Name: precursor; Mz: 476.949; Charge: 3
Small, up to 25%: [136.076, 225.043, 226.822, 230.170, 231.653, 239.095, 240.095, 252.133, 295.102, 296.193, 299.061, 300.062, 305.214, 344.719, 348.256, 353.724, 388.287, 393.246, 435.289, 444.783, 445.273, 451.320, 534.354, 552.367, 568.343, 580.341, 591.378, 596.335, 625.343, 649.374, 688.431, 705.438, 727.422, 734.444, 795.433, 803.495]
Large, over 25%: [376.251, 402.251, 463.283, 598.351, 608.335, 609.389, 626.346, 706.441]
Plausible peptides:
1. [TMTpro]-ASYPPGTK[TMTpro] | secure
Theoretical neutral mass: 1427.8270 Da
Bond coverage: 7 of 7
Protein: Small ribosomal subunit protein bS1 (rpsA, Q6MP05)
Position in protein: 305-312
Organism: Bdellovibrio bacteriovorus
Residues whose order the peaks leave open: none
Peaks accounted for:
| m/z | ion |
|---|---|
| 451.320 | y1 |
| 552.367 | y2 |
| 609.389 | y3 |
| 706.441 | y4 |
| 353.724 | y4++ |
| 803.495 | y5 |
| 402.251 | y5++ |
| 376.251 | b1 |
| 463.283 | b2 |
| 626.346 | b3 |
| 534.354 | y2-H2O |
| 591.378 | y3-H2O |
| 296.193 | y3-H2O++ |
| 688.431 | y4-H2O |
| 344.719 | y4-H2O++ |
| 393.246 | y5-H2O++ |
| 445.273 | b2-H2O |
| 608.335 | b3-H2O |
| 348.256 | a1 |
| 435.289 | a2 |
| 598.351 | a3 |
| 252.133 | int PPG |
| 136.076 | imm Y |
| 305.214 | tag ion |

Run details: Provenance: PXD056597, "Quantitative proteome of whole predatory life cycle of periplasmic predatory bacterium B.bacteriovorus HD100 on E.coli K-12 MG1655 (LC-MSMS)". This sample is of Bdellovibrio bacteriovorus HD100 origin. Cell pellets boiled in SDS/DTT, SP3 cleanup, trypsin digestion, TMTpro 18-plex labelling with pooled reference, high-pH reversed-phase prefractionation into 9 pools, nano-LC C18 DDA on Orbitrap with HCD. Sample details: strain: HD100 and K-12 MG1655; material: cell pellet; genotype: wild type; medium: Ca/HEPES buffer. Cleaved with trypsin. The peptides were measured on Orbitrap Fusion Lumos.